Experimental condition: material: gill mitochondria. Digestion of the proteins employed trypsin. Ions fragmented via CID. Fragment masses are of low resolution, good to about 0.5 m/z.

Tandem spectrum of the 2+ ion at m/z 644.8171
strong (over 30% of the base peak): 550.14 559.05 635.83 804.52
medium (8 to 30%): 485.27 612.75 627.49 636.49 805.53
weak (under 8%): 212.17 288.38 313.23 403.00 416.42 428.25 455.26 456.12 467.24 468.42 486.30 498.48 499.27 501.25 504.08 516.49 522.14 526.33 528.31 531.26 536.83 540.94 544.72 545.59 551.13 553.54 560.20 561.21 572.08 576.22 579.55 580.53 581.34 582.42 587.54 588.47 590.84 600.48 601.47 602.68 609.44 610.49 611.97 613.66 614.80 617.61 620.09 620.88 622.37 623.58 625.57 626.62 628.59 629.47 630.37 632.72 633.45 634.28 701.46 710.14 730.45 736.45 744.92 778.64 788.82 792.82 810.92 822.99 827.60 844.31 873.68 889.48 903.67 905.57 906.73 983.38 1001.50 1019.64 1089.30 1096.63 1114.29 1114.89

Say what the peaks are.
y(2) 288.38
y(3) 416.42
y(4) 579.55
y(6) 804.52
y(7) 905.57
y(9)++ 559.05
b(5) 485.27
b(9) 1001.50
y(9)-H2O++ 550.14
b(5)-H2O 467.24
prec-H2O++ 635.83
b(5) isotope 486.30
y(6) isotope 805.53
y(7) isotope 906.73

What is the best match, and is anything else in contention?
{"GDPNTPQYQLR": 0.99}

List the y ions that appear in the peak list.
y2, y3, y4, y6, y7 and y9.